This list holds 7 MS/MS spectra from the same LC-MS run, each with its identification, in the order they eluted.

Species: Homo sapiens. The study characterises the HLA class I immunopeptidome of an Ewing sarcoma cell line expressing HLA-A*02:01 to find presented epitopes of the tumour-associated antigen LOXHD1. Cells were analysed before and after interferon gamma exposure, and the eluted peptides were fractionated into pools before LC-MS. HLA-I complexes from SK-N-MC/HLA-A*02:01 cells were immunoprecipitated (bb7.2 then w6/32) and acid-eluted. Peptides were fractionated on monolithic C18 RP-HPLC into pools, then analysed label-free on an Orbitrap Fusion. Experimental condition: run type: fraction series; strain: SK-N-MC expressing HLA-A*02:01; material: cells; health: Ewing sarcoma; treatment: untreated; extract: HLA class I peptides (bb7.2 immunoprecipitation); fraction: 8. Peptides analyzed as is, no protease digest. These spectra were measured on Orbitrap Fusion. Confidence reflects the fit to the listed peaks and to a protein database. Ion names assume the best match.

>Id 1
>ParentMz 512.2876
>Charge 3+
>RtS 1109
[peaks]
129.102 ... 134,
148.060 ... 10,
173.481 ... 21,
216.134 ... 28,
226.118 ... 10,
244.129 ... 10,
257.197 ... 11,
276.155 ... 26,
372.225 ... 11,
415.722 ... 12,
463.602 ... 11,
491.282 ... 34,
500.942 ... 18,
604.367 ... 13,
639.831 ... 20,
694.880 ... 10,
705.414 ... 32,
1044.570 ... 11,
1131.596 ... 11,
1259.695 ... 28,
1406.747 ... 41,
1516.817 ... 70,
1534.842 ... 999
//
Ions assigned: {"y1 +E": 148.06, "y2 +K": 276.16, "y4 +SK": 491.28, "y5 +L": 604.37, "y6 +T": 705.41, "y11++": 639.83, "y12 +K": 1406.75, "b2 +KK": 257.20, "b2++": 129.10, "b3 +D": 372.23, "b7++": 415.72, "b9 +TL": 1044.57, "b10 +S": 1131.60, "b11 +K": 1259.70, "prec": 1534.84}
Proposed sequence: KKDKNTDTLSKKE, probability 99%
Mods: none; Molecular formula: C64H115N19O24; Theoretical neutral mass: 1533.8362 Da; Explained intensity: 89%; Precursor neutral mass: 1533.841 Da; Residues the ladder does not order: K4-D7

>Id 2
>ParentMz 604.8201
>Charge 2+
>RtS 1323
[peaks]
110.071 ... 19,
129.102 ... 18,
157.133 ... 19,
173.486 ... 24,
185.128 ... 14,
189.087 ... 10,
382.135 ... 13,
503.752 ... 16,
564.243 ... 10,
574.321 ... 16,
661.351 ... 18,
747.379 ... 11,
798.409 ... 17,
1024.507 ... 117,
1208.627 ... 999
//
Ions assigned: {"y6": 574.32, "y7 +S": 661.35, "y8 +H": 798.41, "y10 +PE": 1024.51, "b2 +AL": 185.13, "y10-H2O++": 503.75, "a2": 157.13, "prec": 1208.63, "immonium H": 110.07}
Proposed sequence: ALPEHSPAKTSA, probability 90%
Mods: none; Molecular formula: C52H85N15O18; Theoretical neutral mass: 1207.6197 Da; Explained intensity: 93%; Precursor neutral mass: 1207.626 Da; Residues the ladder does not order: A1-L2, P3-E4, P7-A12

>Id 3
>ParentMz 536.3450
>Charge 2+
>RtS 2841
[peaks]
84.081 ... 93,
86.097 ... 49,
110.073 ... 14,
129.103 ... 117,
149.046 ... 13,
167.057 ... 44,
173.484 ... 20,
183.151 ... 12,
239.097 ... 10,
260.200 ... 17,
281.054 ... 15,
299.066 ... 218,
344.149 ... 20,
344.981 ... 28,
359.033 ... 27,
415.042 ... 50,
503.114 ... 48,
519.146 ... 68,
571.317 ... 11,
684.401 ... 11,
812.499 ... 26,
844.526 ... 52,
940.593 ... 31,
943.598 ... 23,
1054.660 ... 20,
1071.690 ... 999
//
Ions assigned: {"y2 +KL": 260.20, "y7": 844.53, "y8 +V": 943.60, "b5": 571.32, "b6 +L": 684.40, "b7 +K": 812.50, "b8 +K": 940.59, "prec": 1071.69, "immonium K-NH3": 84.08, "immonium L/I": 86.10}
Proposed sequence: KVIDDLKKL, probability 90%
Mods: none; Molecular formula: C49H90N12O14; Theoretical neutral mass: 1070.6699 Da; Explained intensity: 64%; Precursor neutral mass: 1070.675 Da; Residues the ladder does not order: I3-D5

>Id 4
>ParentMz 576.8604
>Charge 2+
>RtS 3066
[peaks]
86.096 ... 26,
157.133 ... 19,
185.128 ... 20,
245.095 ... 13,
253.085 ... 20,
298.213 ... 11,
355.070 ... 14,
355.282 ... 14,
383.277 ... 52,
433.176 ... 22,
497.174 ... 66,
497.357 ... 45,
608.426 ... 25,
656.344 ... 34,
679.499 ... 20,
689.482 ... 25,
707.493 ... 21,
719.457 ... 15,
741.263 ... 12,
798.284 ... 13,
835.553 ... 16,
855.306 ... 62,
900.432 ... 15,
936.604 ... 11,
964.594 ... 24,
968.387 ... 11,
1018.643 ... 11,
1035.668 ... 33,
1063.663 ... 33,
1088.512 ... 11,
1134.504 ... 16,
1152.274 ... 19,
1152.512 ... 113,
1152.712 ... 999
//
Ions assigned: {"b3 +RLL": 383.28, "b5 +PK": 608.43, "b6 +V": 707.49, "b7 +Q": 835.55, "b8 +E": 964.59, "b9 +V": 1063.66, "b6-H2O": 689.48, "a3": 355.28, "a6": 679.50, "a8": 936.60, "a9": 1035.67, "prec": 1152.71, "immonium L/I": 86.10}
Proposed sequence: RLLPKVQEVA, probability 90%
Mods: none; Molecular formula: C52H93N15O14; Theoretical neutral mass: 1151.7026 Da; Explained intensity: 70%; Precursor neutral mass: 1151.706 Da; Residues the ladder does not order: R1-L3, P4-K5

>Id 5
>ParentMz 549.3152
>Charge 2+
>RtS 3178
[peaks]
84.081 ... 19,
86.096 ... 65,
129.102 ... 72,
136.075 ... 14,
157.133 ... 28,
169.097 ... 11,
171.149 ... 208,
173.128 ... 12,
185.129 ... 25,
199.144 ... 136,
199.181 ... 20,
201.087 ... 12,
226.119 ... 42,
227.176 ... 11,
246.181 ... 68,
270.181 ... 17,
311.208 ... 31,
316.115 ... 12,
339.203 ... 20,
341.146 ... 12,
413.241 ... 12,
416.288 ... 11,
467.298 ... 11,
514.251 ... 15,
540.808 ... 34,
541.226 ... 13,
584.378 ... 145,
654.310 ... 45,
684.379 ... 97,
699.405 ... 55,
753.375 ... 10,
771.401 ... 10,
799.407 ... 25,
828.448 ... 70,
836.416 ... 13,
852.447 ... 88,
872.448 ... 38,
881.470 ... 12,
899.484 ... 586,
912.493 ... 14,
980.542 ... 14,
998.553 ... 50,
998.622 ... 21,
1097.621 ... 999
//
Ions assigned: {"y2 +KV": 246.18, "y4 +GL": 416.29, "y6 +PA": 584.38, "y7 +D": 699.41, "y8 +E": 828.45, "y9 +A": 899.48, "y10 +V": 998.55, "b2 +VV": 199.14, "b3 +A": 270.18, "b5 +ED": 514.25, "b9": 852.45, "b10 +K": 980.54, "y9-H2O": 881.47, "a2": 171.15, "prec": 1097.62, "int(PA)": 169.10, "int(AE)": 201.09, "int(PAG)": 226.12, "int(AED)": 316.12, "int(PAGL)": 339.20, "int(DPAG)": 341.15, "int(PAGLK)": 467.30, "immonium K-NH3": 84.08, "immonium L/I": 86.10}
Proposed sequence: VVAEDPAGLKV, probability 99%
Mods: none; Molecular formula: C49H84N12O16; Theoretical neutral mass: 1096.6128 Da; Explained intensity: 83%; Precursor neutral mass: 1096.616 Da; Residues the ladder does not order: P6-A7, G8-L9

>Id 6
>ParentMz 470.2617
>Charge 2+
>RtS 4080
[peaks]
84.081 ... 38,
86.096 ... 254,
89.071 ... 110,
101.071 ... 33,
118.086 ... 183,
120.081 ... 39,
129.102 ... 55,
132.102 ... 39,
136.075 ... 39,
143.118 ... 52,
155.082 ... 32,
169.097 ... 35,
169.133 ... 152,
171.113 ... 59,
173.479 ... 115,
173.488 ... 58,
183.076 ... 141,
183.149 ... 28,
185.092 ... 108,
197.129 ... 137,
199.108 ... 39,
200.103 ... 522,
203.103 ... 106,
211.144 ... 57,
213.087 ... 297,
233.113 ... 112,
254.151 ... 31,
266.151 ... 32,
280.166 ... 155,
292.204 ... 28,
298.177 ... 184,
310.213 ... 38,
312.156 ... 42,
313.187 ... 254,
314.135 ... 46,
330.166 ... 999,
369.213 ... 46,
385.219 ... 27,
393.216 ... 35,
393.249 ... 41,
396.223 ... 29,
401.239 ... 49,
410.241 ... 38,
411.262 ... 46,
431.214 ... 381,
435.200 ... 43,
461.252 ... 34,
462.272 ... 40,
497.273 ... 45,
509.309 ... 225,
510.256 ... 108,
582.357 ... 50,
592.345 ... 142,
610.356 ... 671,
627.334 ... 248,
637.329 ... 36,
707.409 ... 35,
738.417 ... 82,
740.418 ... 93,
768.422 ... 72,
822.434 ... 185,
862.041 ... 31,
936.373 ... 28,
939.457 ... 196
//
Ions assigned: {"y1 +V": 118.09, "y2 +D": 233.11, "y3 +P": 330.17, "y4 +T": 431.21, "y6 +PV": 627.33, "y7 +L": 740.42, "b2 +AQ": 200.10, "b3 +L": 313.19, "b4 +P": 410.24, "b5 +V": 509.31, "b6 +T": 610.36, "b7 +P": 707.41, "b8 +D": 822.43, "y3-H2O": 312.16, "b2-NH3": 183.08, "b4-NH3": 393.22, "b6-H2O": 592.35, "a6": 582.36, "prec-H2O++": 461.25, "int(PV-CO)": 169.13, "int(TP-CO)": 171.11, "int(LP-CO)": 183.15, "int(PD-CO)": 185.09, "int(PV)": 197.13, "int(TP)": 199.11, "int(LP)": 211.14, "int(PD)": 213.09, "int(PVT-H2O)": 280.17, "int(PVT)": 298.18, "int(LPV)": 310.21, "int(TPD)": 314.14, "int(LPVT)": 411.26, "int(PVTPD)": 510.26, "immonium L/I": 86.10, "immonium Q": 101.07}
Proposed sequence: AQLPVTPDV, probability 99%
Mods: none; Molecular formula: C42H70N10O14; Theoretical neutral mass: 938.5073 Da; Explained intensity: 80%; Precursor neutral mass: 938.509 Da; Residues the ladder does not order: A1-Q2

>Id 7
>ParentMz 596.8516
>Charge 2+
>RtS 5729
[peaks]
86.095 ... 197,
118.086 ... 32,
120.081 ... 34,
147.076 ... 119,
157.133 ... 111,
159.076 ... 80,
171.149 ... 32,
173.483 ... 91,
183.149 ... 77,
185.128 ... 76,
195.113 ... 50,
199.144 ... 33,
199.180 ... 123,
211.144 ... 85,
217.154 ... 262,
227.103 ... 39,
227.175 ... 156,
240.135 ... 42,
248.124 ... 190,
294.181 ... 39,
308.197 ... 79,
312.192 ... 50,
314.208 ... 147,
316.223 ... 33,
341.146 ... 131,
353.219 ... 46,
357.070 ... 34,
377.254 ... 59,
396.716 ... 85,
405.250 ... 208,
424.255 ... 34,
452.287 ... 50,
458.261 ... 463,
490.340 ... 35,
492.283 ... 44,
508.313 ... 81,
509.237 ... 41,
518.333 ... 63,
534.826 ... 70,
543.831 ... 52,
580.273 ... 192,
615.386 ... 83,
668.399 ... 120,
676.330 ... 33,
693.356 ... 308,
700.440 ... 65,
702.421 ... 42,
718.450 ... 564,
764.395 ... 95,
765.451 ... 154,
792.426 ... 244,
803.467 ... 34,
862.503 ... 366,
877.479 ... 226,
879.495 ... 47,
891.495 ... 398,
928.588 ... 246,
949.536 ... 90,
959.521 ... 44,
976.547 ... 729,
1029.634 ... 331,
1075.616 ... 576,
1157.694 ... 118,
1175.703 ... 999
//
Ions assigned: {"y1 +V": 118.09, "y2 +V": 217.15, "y3 +V": 316.22, "b2 +AL": 185.13, "b7": 693.36, "b8 +A": 764.40, "b9 +L": 877.48, "b10 +V": 976.55, "b11 +V": 1075.62, "y2-H2O": 199.14, "y8-NH3": 765.45, "b7-NH3": 676.33, "b10-NH3": 959.52, "a2": 157.13, "int(PAA)": 240.14, "int(PEN)": 341.15, "int(PAAL)": 353.22, "int(PAALV)": 452.29, "int(PENPA)": 509.24, "int(PENPAA)": 580.27, "immonium L/I": 86.10}
Proposed sequence: ALPENPAALVVV, probability 99%
Mods: none; Molecular formula: C55H93N13O16; Theoretical neutral mass: 1191.6863 Da; Explained intensity: 35%; Precursor neutral mass: 1191.689 Da; Residues the ladder does not order: A1-L2, P3-A7